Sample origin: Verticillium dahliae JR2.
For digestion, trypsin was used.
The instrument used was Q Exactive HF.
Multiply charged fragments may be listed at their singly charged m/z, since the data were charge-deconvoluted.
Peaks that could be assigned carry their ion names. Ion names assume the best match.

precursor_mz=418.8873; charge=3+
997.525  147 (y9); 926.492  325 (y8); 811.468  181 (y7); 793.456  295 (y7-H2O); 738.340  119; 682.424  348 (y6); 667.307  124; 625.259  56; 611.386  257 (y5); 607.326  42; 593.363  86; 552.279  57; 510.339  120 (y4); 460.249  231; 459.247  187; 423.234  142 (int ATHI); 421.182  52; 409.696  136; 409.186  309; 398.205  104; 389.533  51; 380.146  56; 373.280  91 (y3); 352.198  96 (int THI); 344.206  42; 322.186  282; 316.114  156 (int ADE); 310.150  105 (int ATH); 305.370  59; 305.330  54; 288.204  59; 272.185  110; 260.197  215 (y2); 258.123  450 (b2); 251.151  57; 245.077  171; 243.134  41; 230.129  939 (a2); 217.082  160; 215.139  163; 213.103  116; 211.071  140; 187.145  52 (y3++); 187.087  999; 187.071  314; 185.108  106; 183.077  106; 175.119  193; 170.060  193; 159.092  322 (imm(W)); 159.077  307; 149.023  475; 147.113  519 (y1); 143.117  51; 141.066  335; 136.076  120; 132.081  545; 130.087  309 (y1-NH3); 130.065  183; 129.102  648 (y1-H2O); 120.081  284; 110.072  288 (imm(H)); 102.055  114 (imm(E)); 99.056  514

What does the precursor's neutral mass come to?
1253.640 Da = 3 × (m/z − 1.00728).

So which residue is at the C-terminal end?
That is lysine (K).

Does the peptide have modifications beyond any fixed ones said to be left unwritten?
No, none to report.

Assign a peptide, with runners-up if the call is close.
AWADEATHIIK
How sure: near certain